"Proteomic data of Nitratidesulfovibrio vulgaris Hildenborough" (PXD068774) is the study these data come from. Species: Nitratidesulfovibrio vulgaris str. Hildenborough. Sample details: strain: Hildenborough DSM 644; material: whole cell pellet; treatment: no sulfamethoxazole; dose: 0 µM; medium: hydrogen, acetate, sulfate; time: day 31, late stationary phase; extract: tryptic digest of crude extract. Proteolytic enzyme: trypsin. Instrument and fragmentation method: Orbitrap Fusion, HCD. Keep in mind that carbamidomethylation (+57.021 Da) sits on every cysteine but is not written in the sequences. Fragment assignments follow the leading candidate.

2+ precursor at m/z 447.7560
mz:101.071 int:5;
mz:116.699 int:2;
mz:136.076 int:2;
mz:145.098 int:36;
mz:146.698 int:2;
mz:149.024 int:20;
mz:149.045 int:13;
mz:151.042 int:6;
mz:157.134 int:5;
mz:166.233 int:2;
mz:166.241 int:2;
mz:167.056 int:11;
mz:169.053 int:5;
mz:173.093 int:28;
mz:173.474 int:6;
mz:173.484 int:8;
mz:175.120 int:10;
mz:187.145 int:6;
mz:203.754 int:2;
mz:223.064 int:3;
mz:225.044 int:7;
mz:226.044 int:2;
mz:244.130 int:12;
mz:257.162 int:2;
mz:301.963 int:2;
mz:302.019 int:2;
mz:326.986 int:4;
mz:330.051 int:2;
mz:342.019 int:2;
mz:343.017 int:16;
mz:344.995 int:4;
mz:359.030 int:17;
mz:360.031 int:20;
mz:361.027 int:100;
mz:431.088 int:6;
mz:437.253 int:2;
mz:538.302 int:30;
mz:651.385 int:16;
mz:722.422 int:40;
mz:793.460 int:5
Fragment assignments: 175.120 y1+ +R; 437.253 y3+ +YV; 538.302 y4+ +T; 651.385 y5+ +I; 722.422 y6+ +A; 793.460 y7+ +A; 173.093 b2+ +TA; 244.130 b3+ +A; 257.162 y2-NH3+; 145.098 a2+; 136.076 imm(Y)
Top hit: TAAITYVR [near certain, 99%]
Modifications: none | Monoisotopic mass: 893.4971 Da | Precursor error: +0.4 ppm | Explained intensity: 39% | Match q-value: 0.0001 | Protein's organism: Nitratidesulfovibrio vulgaris | Measured neutral mass: 893.497 Da | Stretches of unproven order: Y6-V7